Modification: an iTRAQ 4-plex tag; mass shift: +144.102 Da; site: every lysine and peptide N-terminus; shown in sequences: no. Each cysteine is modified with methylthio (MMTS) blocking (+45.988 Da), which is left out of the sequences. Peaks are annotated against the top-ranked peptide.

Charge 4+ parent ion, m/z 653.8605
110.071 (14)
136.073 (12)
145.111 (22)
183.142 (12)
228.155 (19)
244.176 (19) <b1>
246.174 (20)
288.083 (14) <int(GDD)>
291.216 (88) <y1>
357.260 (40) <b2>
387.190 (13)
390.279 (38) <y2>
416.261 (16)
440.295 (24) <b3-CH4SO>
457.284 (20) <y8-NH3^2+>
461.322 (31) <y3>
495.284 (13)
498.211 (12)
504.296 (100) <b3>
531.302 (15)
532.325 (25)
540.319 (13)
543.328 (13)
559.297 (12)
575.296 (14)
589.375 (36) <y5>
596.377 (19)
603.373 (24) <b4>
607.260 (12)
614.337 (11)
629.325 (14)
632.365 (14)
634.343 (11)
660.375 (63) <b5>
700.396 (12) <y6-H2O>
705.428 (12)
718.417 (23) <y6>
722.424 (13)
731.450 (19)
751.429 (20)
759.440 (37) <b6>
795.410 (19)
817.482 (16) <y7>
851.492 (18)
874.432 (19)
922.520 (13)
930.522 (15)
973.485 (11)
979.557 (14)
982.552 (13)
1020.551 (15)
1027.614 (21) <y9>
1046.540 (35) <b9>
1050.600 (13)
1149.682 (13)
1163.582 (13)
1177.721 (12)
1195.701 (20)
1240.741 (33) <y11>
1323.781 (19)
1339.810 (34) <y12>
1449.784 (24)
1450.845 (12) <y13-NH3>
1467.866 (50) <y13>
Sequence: VLM(+15.99)VGVGDDVQVGRPLVEGAAVK
Confidence: 99%
Molecular formula: C109[13C]6H198N30[15N]2O34S | Monoisotopic mass: 2611.4611 Da | Protein match: Large ribosomal subunit protein bL21 (rplU, B5ELU4) | Position in protein: 38-60 | Neutral mass: 2611.413 Da | Order taken from the database: G7-D9, G13-R14, P15-L16, G19-A20

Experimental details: Sample organism: Acidithiobacillus ferrooxidans ATCC 53993. Cells washed, sonicated; proteins precipitated, reduced (TCEP), alkylated (MMTS), trypsin-digested, iTRAQ 4-plex labelled (114 control, 115 adapted 100 mM CdSO4, 116 75 mM CdSO4 shock), pooled; nanoLC C18 250 min gradient, TripleTOF 5600 IDA. Experimental condition: strain: ATCC 53993; material: cells; itraq mix: control (114), adapted to 100 mM CdSO4 (115), 60 min shock in 75 mM CdSO4 (116). Digest: trypsin. Instrument: TripleTOF 5600.